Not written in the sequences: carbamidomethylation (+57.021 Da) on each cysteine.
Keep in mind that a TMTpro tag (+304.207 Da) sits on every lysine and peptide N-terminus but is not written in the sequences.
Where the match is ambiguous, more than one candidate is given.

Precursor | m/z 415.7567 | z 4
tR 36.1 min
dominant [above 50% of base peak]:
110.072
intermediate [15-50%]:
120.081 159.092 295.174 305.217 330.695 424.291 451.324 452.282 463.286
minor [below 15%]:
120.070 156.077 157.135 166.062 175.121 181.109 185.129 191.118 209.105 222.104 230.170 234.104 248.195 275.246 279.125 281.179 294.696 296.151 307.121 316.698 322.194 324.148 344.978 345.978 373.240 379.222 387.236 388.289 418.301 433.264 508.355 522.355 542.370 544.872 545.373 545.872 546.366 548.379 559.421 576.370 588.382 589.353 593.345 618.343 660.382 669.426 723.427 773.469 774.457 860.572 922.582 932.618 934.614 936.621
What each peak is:
451.32	y1 +K
588.38	y2 +H
294.70	y2 2+
774.46	y3 +W
452.28	b1 +F
589.35	b2 +H
295.17	b2 2+
660.38	b3 +A
330.70	b3 2+
773.47	b4 +I
387.24	b4 2+
379.22	y3-NH3 2+
424.29	a1
157.14	internal AI-CO
181.11	internal HA-CO
185.13	internal AI
209.11	internal HA
296.15	internal WH-CO
324.15	internal WH
110.07	imm. H
120.08	imm. F
159.09	imm. W
305.22	tag ion
Ranked matches:
1. FHAILWHK | firm, 99%
PTMs: only the fixed ones
Elemental formula: C69[13C]14H124N16[15N]4O15
Mass error: +4.3 ppm
Explained intensity: 67%
Backbone bonds with an ion: 7 of 7
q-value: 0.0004
Source protein: Ras-specific guanine nucleotide-releasing factor RalGPS1 (Ralgps1, A2AR50)
Species: Mus musculus
Neutral mass: 1658.998 Da
Order taken from the database: none

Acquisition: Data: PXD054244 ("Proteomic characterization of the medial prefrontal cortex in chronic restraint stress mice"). Biological source: Mus musculus. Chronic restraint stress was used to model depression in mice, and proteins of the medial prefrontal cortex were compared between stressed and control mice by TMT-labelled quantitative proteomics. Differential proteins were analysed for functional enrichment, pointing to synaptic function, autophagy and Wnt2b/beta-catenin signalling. Conditions of this sample: material: medial prefrontal cortex. Protein digestion was performed with trypsin. Data acquired on Orbitrap Fusion Lumos.